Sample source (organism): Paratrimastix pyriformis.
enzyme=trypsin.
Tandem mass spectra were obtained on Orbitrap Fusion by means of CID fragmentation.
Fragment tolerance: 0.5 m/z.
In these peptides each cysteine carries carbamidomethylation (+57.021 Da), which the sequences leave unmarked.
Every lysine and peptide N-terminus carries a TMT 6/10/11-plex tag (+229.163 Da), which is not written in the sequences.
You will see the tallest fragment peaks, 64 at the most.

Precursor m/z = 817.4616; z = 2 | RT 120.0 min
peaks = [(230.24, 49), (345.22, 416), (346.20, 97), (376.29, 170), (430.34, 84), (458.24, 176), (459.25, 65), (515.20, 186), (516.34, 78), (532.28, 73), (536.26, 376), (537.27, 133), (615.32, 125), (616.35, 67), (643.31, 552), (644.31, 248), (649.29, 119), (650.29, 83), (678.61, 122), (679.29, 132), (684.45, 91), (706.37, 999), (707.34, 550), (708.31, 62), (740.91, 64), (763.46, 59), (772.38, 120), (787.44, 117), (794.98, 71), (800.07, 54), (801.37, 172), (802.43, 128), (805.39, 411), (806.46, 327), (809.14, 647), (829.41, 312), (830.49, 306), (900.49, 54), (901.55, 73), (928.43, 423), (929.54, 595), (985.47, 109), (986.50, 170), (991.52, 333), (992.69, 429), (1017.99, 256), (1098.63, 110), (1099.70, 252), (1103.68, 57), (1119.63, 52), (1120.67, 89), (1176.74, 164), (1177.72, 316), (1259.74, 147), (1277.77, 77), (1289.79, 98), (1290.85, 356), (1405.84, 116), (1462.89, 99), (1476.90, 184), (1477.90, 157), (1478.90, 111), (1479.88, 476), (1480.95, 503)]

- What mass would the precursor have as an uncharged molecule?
  1632.909 Da = 2 × (m/z − 1.00728).

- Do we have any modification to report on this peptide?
  Modifications to report: none.

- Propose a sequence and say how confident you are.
  1) DLGQWVGLCK - 99%

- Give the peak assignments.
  {"b1": 345.22, "y1": 376.29, "a2": 430.34, "b2": 458.24, "b2 M+1": 459.25, "b3": 515.20, "b3 M+1": 516.34, "y2": 536.26, "y2 M+1": 537.27, "a4": 615.32, "b4": 643.31, "b4 M+1": 644.31, "y3": 649.29, "y4": 706.37, "y4 M+1": 707.34, "y5-H2O": 787.44, "a5": 801.37, "y5": 805.39, "b5": 829.41, "a6": 900.49, "b6": 928.43, "b7": 985.47, "y6": 991.52, "b8": 1098.63, "y7": 1119.63, "y8": 1176.74, "y9": 1289.79}

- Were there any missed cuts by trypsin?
  No missed cleavages.